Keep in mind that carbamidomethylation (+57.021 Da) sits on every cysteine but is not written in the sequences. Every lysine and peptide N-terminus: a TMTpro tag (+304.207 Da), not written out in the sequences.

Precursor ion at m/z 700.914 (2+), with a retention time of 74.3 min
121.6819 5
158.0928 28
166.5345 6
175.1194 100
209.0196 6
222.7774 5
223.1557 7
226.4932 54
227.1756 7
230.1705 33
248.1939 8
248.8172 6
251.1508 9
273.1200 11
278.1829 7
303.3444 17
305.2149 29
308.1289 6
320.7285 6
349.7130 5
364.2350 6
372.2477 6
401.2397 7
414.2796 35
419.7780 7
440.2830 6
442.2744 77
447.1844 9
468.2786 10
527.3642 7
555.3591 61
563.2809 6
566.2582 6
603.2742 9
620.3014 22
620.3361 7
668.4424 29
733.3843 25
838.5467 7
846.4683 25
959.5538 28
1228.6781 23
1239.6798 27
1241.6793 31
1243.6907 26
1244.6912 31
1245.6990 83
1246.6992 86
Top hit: HLIIGVSSDR
Posterior probability: 0.99
Modified residues: only the fixed ones | Elemental formula: C55[13C]7H106N16[15N]2O18 | Intensity explained: 49% | Backbone bonds with an ion: 6 of 9 | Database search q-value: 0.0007 | Residues the ladder does not order: V6-D9
Explained peaks:
m/z 158.0928: y1-NH3
m/z 175.1194: y1
m/z 227.1756: internal LI
m/z 273.1200: y2-NH3
m/z 305.2149: tag ion
m/z 414.2796: a1
m/z 419.7780: b5^2+
m/z 442.2744: b1
m/z 447.1844: y4-NH3
m/z 527.3642: a2
m/z 555.3591: b2
m/z 563.2809: y5
m/z 603.2742: y6-NH3
m/z 620.3014: y6
m/z 668.4424: b3
m/z 733.3843: y7
m/z 838.5467: b5
m/z 846.4683: y8
m/z 959.5538: y9

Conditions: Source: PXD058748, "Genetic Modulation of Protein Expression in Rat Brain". Species: Rattus norvegicus. The sample: material: whole brain. The protein sample was treated with trypsin for digestion. The spectra come from Orbitrap Fusion, and fragmentation was by HCD.